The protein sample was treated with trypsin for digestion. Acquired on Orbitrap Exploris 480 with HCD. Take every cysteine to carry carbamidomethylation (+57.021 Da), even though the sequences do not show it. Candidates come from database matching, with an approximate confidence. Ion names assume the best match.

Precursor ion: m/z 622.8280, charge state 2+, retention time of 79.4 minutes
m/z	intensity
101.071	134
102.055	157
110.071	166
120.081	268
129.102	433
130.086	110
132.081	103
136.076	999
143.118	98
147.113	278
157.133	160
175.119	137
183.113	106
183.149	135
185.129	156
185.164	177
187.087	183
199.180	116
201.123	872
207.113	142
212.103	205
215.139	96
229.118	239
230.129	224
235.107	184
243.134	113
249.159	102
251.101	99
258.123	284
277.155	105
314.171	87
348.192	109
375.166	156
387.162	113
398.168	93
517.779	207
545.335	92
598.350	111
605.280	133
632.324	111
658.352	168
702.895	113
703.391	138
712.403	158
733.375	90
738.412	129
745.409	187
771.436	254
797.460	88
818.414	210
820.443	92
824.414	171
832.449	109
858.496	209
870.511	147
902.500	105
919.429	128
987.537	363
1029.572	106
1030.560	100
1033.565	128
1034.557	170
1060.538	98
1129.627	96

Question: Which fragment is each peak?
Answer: 147.11 y1, 632.32 y5, 745.41 y6, 858.50 y7, 987.54 y8, 258.12 b2, 387.16 b3, 129.10 y1-H2O, 130.09 y1-NH3, 230.13 a2, 101.07 Imm-Q, 102.06 Imm-E

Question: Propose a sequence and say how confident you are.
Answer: AWELIQEVEK
Match confidence: 0.99

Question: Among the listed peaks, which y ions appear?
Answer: y1, y5, y6, y7 and y8.

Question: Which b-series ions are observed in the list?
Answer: b2 and b3.